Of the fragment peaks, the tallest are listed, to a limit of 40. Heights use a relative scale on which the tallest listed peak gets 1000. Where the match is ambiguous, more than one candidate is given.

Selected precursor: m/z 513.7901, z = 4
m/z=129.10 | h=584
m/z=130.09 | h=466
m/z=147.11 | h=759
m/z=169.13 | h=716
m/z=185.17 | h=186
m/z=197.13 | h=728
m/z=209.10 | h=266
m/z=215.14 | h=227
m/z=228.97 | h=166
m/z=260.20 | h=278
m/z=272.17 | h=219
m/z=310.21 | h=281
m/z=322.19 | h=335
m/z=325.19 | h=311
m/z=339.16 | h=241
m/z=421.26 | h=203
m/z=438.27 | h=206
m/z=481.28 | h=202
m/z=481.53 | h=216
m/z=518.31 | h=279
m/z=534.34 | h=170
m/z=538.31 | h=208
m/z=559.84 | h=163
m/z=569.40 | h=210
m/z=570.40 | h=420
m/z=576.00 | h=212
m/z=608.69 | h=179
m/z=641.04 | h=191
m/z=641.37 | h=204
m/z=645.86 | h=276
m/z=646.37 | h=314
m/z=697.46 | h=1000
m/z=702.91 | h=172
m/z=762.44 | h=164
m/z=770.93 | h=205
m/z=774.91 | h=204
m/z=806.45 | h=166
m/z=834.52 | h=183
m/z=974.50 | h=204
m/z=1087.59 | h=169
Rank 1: MPVIAHIGDGNLHPNILLK, probability 99%
Elemental formula: C93H154N26O24S | Calculated monoisotopic mass: 2051.1350 Da | Intensity explained: 51% | Bond coverage: 10 of 18 | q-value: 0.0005 | Neutral mass: 2051.131 Da
Peak assignments: 129.10 [y(1)-H2O], 130.09 [y(1)-NH3], 147.11 [y(1)], 260.20 [y(2)], 310.21 [int(PVI)], 322.19 [int(IAH)], 325.19 [int(PNI)], 421.26 [int(VIAH)], 438.27 [int(PNIL)], 559.84 [y(10) 2+], 608.69 [y(17) 3+], 641.04 [y(18) 3+], 645.86 [y(12) 2+], 646.37 [y(12) 2+ 13C], 697.46 [y(6)], 770.93 [y(14) 2+], 806.45 [y(15) 2+], 834.52 [y(7)]

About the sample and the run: Experimental condition: organism: Metallosphaera javensis and Candidatus Micrarchaeota ARM-1; material: whole cells; treatment: co-culture with symbiont ARM-1. The protease used was trypsin. Instrument: Orbitrap Exploris 480; fragmentation: HCD.